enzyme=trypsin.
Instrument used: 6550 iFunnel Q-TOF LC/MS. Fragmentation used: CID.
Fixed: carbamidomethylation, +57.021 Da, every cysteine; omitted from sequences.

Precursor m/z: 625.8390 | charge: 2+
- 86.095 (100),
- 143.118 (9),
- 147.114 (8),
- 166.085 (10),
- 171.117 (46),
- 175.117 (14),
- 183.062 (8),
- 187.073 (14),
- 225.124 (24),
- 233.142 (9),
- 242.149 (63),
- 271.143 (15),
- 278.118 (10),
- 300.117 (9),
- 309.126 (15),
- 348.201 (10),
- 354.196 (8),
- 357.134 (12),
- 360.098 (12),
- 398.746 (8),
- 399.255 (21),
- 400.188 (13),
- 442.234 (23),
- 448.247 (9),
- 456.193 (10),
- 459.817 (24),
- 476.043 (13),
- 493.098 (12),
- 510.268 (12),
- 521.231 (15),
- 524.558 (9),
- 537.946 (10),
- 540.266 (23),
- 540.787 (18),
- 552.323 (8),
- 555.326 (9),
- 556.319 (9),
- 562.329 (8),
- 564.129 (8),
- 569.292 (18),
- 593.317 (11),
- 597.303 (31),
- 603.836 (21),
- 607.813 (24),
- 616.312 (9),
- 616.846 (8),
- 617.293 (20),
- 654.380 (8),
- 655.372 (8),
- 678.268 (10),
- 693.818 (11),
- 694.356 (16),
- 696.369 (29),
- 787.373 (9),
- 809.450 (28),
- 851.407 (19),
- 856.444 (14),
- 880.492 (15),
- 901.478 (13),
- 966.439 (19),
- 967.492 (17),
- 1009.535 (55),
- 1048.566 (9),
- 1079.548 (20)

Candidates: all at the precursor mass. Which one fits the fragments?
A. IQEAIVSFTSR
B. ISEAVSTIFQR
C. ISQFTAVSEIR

A
Matched ions (b and y): 11 for A, 2 for B and 2 for C.

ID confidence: 0.99
Peak annotations: 86.095 is immonium L/I; 175.117 is y1; 225.124 is b2-NH3; 242.149 is b2; 442.234 is b4; 510.268 is y4; 569.292 is y10²⁺; 597.303 is y5; 616.846 is p-H2O²⁺; 654.380 is b6; 696.369 is y6; 809.450 is y7; 880.492 is y8; 1009.535 is y9